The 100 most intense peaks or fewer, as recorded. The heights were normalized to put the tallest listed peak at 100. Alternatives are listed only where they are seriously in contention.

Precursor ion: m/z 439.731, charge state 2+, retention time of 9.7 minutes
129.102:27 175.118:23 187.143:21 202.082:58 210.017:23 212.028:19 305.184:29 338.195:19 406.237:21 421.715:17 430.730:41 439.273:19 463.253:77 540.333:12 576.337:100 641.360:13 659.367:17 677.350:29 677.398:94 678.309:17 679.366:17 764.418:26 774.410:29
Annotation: y3 at 305.18 | y4 at 406.24 | y5 at 463.25 | y6 at 576.34 | y8 at 764.42 | b2 at 202.08 | y1-H2O at 129.10 | y7-H2O at 659.37 | parent-H2O²⁺ at 430.73
Candidates: {"NSTIGTGTK": "99%"}
Modified residues: none | Chemical formula: C35H63N11O15 | Monoisotopic mass: 877.4505 Da | Measured neutral mass: 877.447 Da

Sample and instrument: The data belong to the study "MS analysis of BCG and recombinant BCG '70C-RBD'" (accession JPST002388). The study checks expression of a recombinant fusion protein (MPB70 C-terminal region with the SARS-CoV-2 spike receptor-binding domain) in Mycobacterium bovis BCG. Culture filtrate and cell lysate of parental BCG and recombinant BCG 70C-RBD were separated by SDS-PAGE, and bands near 40 and 60 kDa were analysed by LC-MS/MS. Sample details: organism: Mycobacterium bovis BCG; medium: Sauton medium; extract: SDS-PAGE gel band, in-gel trypsin digest. The digestion used trypsin. Instrument: TripleTOF 5600.